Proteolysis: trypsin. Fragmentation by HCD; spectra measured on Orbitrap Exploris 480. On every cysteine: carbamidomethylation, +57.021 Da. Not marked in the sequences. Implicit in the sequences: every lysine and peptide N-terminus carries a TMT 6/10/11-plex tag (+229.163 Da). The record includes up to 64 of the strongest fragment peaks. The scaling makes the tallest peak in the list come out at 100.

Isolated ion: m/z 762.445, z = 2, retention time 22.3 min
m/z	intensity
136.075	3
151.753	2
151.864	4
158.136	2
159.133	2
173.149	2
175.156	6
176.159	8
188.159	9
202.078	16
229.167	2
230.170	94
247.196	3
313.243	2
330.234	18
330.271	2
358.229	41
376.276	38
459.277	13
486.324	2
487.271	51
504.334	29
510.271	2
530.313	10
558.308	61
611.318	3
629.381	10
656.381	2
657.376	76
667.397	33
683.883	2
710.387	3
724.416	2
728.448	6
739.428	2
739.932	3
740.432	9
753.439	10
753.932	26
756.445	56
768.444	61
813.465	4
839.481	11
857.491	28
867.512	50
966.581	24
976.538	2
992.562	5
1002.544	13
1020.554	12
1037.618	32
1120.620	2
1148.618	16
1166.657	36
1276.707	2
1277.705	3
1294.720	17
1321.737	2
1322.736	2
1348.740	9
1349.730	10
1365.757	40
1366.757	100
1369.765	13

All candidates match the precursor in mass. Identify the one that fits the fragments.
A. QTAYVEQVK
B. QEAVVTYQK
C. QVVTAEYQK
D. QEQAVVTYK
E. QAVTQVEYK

Choice B (QEAVVTYQK). For the b and y ions, the match counts are 6 for A, 16 for B, 9 for C, 6 for D and 5 for E.

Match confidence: near certain, 99%
Fragment annotation:
376.276	y1
504.334	y2
667.397	y3
768.444	y4
867.512	y5
966.581	y6
1037.618	y7
1166.657	y8
358.229	b1
487.271	b2
558.308	b3
657.376	b4
756.445	b5
857.491	b6
1020.554	b7
1148.618	b8
486.324	y2-H2O
839.481	b6-H2O
1002.544	b7-H2O
330.234	a1
459.277	a2
530.313	a3
629.381	a4
728.448	a5
992.562	a7
1120.620	a8
753.439	p-H2O++
753.932	p-NH3++
136.075	imm. Y
230.170	intact tag